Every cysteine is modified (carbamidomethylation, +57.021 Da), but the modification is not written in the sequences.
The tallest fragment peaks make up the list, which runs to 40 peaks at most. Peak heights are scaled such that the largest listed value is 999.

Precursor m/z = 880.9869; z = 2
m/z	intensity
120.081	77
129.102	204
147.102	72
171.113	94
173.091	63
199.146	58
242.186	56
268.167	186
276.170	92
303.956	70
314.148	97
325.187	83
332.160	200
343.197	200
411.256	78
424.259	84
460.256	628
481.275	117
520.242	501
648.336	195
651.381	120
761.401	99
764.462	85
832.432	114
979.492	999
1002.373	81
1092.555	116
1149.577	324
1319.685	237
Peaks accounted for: 520.242 [y_5], 648.336 [y_6 +K], 979.492 [y_9 +PSF], 1092.555 [y_10 +L], 1149.577 [y_11 +G], 1319.685 [y_13 +GL], 173.091 [b_2 +AT], 343.197 [b_4 +IG], 268.167 [b_3-H2O], 325.187 [b_4-H2O], 424.259 [b_5-H2O], 481.275 [b_6-H2O], 651.381 [b_8-H2O], 764.462 [b_9-H2O], 171.113 [int(IG)], 276.170 [int(FK)], 314.148 [int(PSF-H2O)], 332.160 [int(PSF)], 460.256 [int(PSFK)], 120.081 [imm F]
Interpretation: ATIGVGLGLPSFKPGFAE
P(correct): 90%
PTMs: none
Molecular formula: C83H129N19O23
Calculated mass: 1759.9509 Da
Precursor mass error: +4.8 ppm
Backbone bonds with an ion: 8 of 17
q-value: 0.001
Organism: Homo sapiens
Observed mass: 1759.959 Da
Specificity: one end was not made by the enzyme
Order taken from the database: A1-T2, I3-G4, G6-L7, P10-F12, P14-E18

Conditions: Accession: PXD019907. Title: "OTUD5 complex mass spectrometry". The material is from Homo sapiens. Conditions of this sample: strain: Hep3B; material: nuclear extract; genotype: stable Flag-OTUD5 overexpression; treatment: bait: Flag-OTUD5; medium: DMEM with 10% FBS; extract: anti-Flag M2 immunoprecipitation. Peptides were generated by digestion with trypsin. Spectra from Q Exactive HF, fragmentation method HCD.